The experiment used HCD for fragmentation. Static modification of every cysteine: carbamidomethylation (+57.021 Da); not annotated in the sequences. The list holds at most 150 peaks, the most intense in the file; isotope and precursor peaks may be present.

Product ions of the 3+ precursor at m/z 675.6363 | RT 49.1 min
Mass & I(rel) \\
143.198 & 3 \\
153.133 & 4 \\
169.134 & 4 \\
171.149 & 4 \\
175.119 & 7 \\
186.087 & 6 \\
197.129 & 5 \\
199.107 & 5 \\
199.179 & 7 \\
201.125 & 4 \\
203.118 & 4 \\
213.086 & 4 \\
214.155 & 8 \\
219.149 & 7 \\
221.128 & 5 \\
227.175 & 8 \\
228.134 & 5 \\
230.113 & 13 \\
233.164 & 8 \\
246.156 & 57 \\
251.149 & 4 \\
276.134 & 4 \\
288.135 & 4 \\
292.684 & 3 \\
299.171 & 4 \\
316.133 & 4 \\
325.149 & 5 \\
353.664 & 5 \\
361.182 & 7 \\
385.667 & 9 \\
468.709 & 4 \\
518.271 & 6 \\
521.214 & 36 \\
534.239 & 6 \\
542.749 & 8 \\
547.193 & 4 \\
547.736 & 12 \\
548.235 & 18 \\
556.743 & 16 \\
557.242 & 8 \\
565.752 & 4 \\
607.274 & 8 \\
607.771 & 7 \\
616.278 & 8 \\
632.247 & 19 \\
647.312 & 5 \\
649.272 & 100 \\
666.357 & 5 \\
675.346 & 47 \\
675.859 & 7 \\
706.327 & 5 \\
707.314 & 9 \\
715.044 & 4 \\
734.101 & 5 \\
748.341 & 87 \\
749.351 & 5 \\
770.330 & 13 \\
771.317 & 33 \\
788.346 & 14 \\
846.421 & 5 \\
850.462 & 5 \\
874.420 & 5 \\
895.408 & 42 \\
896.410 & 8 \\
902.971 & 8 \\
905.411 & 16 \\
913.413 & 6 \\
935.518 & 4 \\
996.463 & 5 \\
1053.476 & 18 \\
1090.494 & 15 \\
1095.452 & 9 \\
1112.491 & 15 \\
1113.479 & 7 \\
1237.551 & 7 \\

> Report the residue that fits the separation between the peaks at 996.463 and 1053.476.
The spacing comes out at 57.013. That corresponds to glycine (G), residue mass 57.021.

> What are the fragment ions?
y1 175.119 | y2 246.156 | y3 361.182 | y4 521.214 | y5 649.272 | y6 748.341 | y7 895.408 | y8 996.463 | y9 1053.476 | y11 1237.551 | b6 788.346 | b10++ 565.752 | y5-NH3 632.247 | y5-H2O++ 316.133 | b6-H2O 770.330 | b6-NH3 771.317 | b6-H2O++ 385.667 | b10-H2O 1112.491 | b10-NH3 1113.479 | b10-H2O++ 556.743 | a2 214.155 | int. DP 213.086 | int. VQ 228.134 | int. FHM(+15.99)D 547.193 | b10-H2O++ M+1 557.242 | y6 M+1 749.351 | y7 M+1 896.410

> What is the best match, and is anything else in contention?
#1 QLFHM(+15.99)DPSGTFVQCDAR, confident

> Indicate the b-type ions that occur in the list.
b6 and b10.

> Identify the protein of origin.
Proteasome subunit alpha type-5 (PSMA5, P28066), residues 152 to 168.